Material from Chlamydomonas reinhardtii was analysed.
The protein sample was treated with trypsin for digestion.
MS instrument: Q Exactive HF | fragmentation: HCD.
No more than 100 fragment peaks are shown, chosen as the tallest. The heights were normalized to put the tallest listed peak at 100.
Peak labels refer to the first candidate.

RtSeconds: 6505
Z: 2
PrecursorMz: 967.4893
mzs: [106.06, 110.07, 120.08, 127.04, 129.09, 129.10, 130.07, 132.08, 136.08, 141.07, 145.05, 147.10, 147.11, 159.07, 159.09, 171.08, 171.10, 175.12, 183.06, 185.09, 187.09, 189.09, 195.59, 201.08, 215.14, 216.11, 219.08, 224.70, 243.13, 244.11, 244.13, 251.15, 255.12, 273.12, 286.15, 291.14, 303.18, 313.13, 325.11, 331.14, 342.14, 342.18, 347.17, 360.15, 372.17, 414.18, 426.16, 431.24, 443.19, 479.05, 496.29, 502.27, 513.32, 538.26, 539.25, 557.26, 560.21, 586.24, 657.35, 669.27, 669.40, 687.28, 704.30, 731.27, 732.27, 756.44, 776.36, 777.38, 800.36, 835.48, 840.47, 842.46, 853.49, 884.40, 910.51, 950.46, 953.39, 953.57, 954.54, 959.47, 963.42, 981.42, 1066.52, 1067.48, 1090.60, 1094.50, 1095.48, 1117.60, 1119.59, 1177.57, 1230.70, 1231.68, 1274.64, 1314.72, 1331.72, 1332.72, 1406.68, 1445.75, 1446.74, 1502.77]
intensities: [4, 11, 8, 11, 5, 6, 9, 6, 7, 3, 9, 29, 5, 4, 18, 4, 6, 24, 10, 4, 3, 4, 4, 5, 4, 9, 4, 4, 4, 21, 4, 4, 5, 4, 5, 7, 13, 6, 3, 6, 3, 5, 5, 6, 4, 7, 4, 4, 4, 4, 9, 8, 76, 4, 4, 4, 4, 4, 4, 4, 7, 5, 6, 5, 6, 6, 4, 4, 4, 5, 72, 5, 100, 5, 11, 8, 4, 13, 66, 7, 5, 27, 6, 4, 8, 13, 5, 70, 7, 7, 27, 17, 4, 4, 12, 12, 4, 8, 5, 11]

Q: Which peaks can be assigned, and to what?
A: Y immonium = 136.08, W immonium = 159.09, internal ST-H2O = 171.08, y(1) = 175.12, internal PS = 185.09, internal ST = 189.09, internal TL = 215.14, a(2) = 216.11, b(2) = 244.11, internal SGV = 244.13, internal TGN = 273.12, y(2)-NH3 = 286.15, y(2) = 303.18, b(3)-H2O = 313.13, b(3) = 331.14, internal STGN = 360.15, b(4)-H2O = 414.18, y(4)-NH3 = 496.29, y(4) = 513.32, b(6)-NH3 = 586.24, y(12)-H2O++ = 657.35, y(6) = 669.40, b(7)-NH3 = 687.28, b(7) = 704.30, y(7) = 756.44, b(8)-NH3 = 800.36, y(8)-H2O = 835.48, y(8) = 853.49, y(9) = 954.54, b(9)-NH3 = 963.42, y(10) = 1117.60, y(11) = 1230.70, y(12)-NH3 = 1314.72, y(12) = 1331.72, y(12) 13C = 1332.72, y(13) = 1445.75, y(14) = 1502.77

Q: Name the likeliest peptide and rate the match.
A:
* GWSTGNTLYTPSGVPIQR (secure, 99%)

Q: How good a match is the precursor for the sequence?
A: The m/z should be 967.4920 in theory, so the error is -2.8 ppm.

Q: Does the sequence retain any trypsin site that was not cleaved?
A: None present.